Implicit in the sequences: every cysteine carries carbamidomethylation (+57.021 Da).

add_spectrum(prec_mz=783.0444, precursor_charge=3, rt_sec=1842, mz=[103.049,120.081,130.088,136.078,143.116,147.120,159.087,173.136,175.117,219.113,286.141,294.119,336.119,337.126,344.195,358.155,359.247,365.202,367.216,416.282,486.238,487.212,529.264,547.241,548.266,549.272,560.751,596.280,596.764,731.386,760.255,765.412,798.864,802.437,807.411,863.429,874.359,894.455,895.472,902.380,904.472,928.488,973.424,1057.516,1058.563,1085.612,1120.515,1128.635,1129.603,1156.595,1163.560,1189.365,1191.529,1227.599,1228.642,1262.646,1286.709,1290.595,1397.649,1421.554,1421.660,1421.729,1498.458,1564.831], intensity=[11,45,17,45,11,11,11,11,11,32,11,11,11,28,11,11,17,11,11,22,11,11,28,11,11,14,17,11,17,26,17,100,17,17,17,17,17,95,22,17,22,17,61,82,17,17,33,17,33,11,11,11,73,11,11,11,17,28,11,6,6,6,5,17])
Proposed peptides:
1. AGIYHGCDVFAVYEGYEGLVK (confidence 90%)
Modifications: only the fixed ones | Elemental formula: C108H155N25O32S | Calculated mass: 2346.0991 Da | Precursor mass error: +5.2 ppm | Share of listed intensity explained: 50% | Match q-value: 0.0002 | Measured neutral mass: 2346.111 Da
Fragment ions: 120.081 = imm. F | 130.088 = y1-NH3 | 136.078 = imm. Y | 219.113 = int FA | 416.282 = y4 | 487.212 = b9++ | 529.264 = y9++ | 560.751 = b10++ | 765.412 = y7 | 874.359 = b8 | 894.455 = y8 | 973.424 = b9 | 1057.516 = y9 | 1156.595 = y10 | 1191.529 = b11 | 1290.595 = b12

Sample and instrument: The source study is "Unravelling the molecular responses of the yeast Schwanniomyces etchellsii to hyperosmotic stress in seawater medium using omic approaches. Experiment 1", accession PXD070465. Experimental condition: organism: Schwanniomyces etchellsii; strain: CECT 11406; material: yeast cells. Proteolytic enzyme: trypsin. The spectra were recorded on TripleTOF 6600+.